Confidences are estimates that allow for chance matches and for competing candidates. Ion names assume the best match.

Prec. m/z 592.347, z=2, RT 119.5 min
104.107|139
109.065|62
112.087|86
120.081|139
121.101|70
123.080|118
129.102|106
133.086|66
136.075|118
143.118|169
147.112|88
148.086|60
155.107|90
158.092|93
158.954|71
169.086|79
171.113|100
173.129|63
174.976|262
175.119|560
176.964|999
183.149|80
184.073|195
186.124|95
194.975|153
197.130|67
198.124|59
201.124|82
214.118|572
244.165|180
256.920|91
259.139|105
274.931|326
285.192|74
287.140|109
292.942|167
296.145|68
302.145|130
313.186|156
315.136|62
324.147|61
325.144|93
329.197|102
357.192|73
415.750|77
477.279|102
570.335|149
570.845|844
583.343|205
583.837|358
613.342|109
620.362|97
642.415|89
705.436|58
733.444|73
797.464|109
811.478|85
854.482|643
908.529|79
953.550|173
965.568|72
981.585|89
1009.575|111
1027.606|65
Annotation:
immonium R-NH3	112.087
y1-NH3	158.092
y1	175.119
a2	186.124
b2	214.118
y2-NH3	259.139
a3	285.192
b3	313.186
y9-NH3++	477.279
prec-H2O++	583.343
prec-NH3++	583.837
b6	613.342
y7-NH3	797.464
y8-NH3	854.482
b9	908.529
y9-NH3	953.550
a10	981.585
b10	1009.575
Ranked matches:
1. [+43.0058]-GLVGSRPVVTR - 75%
Neutral mass: 1182.679 Da

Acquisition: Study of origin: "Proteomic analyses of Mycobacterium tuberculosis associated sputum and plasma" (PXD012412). Species listed for the study: Mycobacterium tuberculosis and Homo sapiens. Proteins digested by filter-aided sample preparation (FASP) with trypsin; shotgun LC-MS/MS on an Ultimate 3000 nano-LC coupled to a Q Exactive mass spectrometer, data-dependent acquisition. Protein cleavage by trypsin. Mass spectrometer: Q Exactive. Fragmentation method: HCD.